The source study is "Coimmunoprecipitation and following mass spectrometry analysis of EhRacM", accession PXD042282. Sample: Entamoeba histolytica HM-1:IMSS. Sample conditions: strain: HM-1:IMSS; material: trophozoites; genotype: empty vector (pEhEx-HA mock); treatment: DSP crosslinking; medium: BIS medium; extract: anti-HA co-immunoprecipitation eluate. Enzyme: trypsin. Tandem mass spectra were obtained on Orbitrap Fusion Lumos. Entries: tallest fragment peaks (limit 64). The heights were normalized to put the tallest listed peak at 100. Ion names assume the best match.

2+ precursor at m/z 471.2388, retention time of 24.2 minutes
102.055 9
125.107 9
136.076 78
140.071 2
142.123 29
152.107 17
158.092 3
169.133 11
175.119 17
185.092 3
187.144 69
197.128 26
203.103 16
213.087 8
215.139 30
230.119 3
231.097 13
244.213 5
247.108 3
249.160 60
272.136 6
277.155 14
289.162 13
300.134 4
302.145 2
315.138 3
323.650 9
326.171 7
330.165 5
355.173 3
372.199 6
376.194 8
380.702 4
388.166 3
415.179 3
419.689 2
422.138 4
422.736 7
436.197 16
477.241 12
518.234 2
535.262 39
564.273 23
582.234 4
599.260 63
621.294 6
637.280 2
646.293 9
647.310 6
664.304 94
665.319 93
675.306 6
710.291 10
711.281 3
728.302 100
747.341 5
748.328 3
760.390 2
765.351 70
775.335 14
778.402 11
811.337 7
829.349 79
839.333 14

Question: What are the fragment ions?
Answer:
ion	m/z
y1	175.12
y4	376.19
y5	477.24
y6	564.27
y7	665.32
y8	778.40
b2	277.16
y1-NH3	158.09
y3-NH3	302.15
y5-H2O^2+	230.12
y7-H2O	647.31
y8-H2O	760.39
y8-H2O^2+	380.70
a2	249.16
imm(Y)	136.08

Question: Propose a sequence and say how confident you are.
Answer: {"YLTSTGSGR": 0.98}
Looks chimeric with: LTEYM(+15.99)NR, 2+, precursor 471.72. Ions: b2 215.14, y2 289.16, y3 436.20, y4 599.26, y5 728.30, y6 829.35